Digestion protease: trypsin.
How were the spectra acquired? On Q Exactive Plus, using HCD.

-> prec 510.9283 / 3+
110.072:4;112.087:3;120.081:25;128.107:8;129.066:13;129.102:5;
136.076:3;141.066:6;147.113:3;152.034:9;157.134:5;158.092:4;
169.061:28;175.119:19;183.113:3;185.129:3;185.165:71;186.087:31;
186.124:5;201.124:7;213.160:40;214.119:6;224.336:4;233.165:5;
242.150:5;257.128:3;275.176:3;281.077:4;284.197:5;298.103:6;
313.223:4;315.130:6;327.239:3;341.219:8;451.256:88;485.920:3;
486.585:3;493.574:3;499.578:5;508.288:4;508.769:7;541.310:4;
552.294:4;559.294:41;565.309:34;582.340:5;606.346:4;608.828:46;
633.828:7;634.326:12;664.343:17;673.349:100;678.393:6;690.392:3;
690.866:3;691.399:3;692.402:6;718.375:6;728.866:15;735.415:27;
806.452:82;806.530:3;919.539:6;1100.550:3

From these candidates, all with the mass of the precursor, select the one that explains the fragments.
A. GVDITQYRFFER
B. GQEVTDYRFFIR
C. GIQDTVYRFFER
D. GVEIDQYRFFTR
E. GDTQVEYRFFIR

Answer: B
Per candidate, the matched b and y ions number 1 for A, 9 for B, 3 for C, 1 for D and 4 for E.

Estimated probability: 99%
Matched peaks: 112.087 -> R-NH3 immonium, 120.081 -> F immonium, 136.076 -> Y immonium, 158.092 -> a2, 169.061 -> b2-NH3, 175.119 -> y1, 183.113 -> internal VT-H2O, 186.087 -> b2, 201.124 -> internal VT, 298.103 -> b3-NH3, 315.130 -> b3, 451.256 -> y6^2+, 508.769 -> y7^2+, 559.294 -> y8^2+, 565.309 -> y4-NH3, 582.340 -> y4, 608.828 -> y9^2+, 664.343 -> y10-H2O^2+, 673.349 -> y10^2+, 728.866 -> y11-NH3^2+, 1100.550 -> y8-NH3
Apparently also in the isolation window: VLAGIGSFVR/2 at m/z 509.81, with 213.160 -> b2, 284.197 -> b3, 341.219 -> b4, 508.288 -> y4, 678.393 -> y6, 735.415 -> y7, 806.452 -> y8, 919.539 -> y9